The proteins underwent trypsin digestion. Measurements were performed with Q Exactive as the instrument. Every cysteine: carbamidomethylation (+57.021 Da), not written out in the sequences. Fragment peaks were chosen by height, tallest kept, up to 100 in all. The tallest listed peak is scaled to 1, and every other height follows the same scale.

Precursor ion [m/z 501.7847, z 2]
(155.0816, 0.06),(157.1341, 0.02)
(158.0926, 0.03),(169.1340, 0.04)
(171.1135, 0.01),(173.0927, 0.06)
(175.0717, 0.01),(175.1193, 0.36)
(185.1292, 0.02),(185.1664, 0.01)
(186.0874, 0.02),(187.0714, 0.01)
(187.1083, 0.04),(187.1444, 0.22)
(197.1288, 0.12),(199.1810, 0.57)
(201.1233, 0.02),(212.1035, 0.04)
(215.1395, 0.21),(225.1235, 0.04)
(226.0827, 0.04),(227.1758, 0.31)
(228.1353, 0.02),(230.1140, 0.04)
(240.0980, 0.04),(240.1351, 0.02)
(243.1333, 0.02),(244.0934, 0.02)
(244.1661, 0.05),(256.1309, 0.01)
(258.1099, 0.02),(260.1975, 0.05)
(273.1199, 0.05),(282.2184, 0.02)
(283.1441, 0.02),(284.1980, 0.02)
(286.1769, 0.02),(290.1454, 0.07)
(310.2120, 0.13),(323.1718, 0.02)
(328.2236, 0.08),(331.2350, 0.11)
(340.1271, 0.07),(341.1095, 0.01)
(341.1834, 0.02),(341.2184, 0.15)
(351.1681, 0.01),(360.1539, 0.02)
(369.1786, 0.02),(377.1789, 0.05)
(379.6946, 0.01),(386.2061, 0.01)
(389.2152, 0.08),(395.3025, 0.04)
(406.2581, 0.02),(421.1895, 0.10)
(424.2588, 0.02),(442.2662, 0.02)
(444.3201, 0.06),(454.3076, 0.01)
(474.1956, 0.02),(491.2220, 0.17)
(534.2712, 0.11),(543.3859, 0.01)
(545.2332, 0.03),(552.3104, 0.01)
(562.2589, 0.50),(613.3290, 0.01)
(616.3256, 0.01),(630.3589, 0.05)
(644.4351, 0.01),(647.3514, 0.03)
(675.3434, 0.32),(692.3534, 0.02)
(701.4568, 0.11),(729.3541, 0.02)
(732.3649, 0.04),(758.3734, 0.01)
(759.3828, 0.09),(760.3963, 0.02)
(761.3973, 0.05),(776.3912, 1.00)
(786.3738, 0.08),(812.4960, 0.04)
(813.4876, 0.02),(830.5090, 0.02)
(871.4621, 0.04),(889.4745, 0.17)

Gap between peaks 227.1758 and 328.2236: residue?
The distance between the peaks is 101.0478, which fits the residue mass of threonine (T), 101.0477.

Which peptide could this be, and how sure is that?
1. ILTLANSDR [99%]

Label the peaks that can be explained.
157.1341 -> int(LA-CO), 158.0926 -> y1-NH3, 175.1193 -> y1, 185.1292 -> int(LA), 186.0874 -> int(AN), 187.1444 -> int(LT-CO), 197.1288 -> int(LT-H2O), 199.1810 -> a2, 215.1395 -> int(LT), 227.1758 -> b2, 273.1199 -> y2-NH3, 286.1769 -> int(TLA), 290.1454 -> y2, 310.2120 -> b3-H2O, 328.2236 -> b3, 360.1539 -> y3-NH3, 377.1789 -> y3, 379.6946 -> y7-H2O^2+, 386.2061 -> int(LANS), 474.1956 -> y4-NH3, 491.2220 -> y4, 545.2332 -> y5-NH3, 562.2589 -> y5, 675.3434 -> y6, 758.3734 -> y7-H2O, 776.3912 -> y7, 871.4621 -> y8-H2O, 889.4745 -> y8

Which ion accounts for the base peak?
The peak at m/z 776.3912 is assigned to y7, which represents the last 7 residues (TLANSDR), charge 1+.

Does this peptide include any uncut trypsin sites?
No.

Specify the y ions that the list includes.
y1, y2, y3, y4, y5, y6, y7 and y8.

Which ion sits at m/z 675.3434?
Identity of m/z 675.3434: y6 - the last 6 residues (LANSDR), charge 1+.